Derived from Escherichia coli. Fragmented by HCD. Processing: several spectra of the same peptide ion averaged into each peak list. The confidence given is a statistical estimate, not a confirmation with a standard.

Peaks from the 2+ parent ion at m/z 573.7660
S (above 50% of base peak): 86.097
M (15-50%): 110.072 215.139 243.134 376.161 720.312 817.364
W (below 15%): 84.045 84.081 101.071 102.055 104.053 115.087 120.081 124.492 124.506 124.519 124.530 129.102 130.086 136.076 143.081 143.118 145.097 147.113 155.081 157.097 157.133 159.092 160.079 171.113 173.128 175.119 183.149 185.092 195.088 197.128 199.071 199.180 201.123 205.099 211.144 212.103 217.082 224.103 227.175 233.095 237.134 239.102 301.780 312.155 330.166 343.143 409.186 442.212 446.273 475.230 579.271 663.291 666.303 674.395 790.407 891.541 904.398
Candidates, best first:
* LESPGGMVHGY, 0.99
Molecular formula: C50H75N13O16S
Intensity explained: 63%
Cleavages seen: 7 of 10
Protein: Probable protease SohB (sohB, P0AG14)
Species: Escherichia coli
Residues the ladder does not order: L1-E2, G6-M7, G10-Y11
Fragment matches: imm(L/I) at 86.10 | a2 at 215.14 | b2 at 243.13 | y3 at 376.16 | imm(H) at 110.07 | y7 at 720.31 | y8 at 817.36 | y8++ at 409.19 | imm(M) at 104.05 | internal-SP-CO at 157.10 | y9 at 904.40 | imm(E) at 102.06 | internal-SP at 185.09 | b3 at 330.17 | internal-PGGMVH at 579.27 | y6 at 663.29 | imm(Y) at 136.08 | imm(E-H2O) at 84.05 | internal-ES at 217.08 | internal-ES-H2O at 199.07 | internal-HG at 195.09 | y4 at 475.23 | internal-PGGMV at 442.21 | internal-PGGM at 343.14 | y2 at 239.10 | b3-H2O at 312.16 | internal-VH at 237.13 | internal-PG at 155.08 | internal-PGG at 212.10